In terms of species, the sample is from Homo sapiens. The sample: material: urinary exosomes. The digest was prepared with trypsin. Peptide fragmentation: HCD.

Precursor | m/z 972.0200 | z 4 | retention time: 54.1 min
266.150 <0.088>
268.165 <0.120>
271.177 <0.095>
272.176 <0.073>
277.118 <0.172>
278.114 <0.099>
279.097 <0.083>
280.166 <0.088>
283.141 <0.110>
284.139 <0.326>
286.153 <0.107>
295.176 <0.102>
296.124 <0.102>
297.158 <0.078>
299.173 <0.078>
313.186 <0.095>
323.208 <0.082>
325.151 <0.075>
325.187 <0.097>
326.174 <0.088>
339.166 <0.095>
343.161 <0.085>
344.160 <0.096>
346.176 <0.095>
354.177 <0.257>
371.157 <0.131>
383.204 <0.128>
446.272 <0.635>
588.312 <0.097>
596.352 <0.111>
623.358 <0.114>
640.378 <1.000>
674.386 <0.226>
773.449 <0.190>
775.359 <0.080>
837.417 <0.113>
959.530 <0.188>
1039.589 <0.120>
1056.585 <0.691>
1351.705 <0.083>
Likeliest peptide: IKTEFLVQMQGVGNNNDGTLVLGATNIPWVLDSAIR picked at isotope +1
Confidence: 50%
Peaks accounted for:
446.272: y4
674.386: y6 +LD
773.449: y7 +V
959.530: y8 +W
1056.585: y9 +P
271.177: y2-NH3
325.187: int. NIP